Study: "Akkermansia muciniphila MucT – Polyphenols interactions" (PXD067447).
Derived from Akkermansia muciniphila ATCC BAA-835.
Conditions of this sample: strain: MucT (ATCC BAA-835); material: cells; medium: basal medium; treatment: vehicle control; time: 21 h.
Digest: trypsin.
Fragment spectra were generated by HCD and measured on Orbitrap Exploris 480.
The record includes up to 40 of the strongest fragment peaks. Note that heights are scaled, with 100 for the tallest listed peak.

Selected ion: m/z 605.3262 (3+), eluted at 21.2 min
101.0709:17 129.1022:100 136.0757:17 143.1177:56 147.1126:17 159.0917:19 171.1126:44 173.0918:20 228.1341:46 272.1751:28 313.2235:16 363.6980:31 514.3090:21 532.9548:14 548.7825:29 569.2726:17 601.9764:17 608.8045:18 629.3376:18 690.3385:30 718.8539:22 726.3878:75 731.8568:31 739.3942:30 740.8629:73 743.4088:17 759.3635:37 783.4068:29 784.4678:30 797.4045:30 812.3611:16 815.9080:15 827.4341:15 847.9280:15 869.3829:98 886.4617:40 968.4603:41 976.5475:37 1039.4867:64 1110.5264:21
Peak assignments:
y1 147.1126
y9 976.5475
y13++ 743.4088
y1-H2O 129.1022
a2 173.0918
imm Q 101.0709
imm Y 136.0757
Matches:
* AEQAFYKPGEAVTFKK	weak
Precursor neutral mass: 1812.957 Da
Looks chimeric with: VAGLGNEGYAMK, 2+, precursor 605.30. Ions: b2 171.1126, b3 228.1341, y5 569.2726, y7 812.3611, y8 869.3829, y10 1039.4867, y11 1110.5264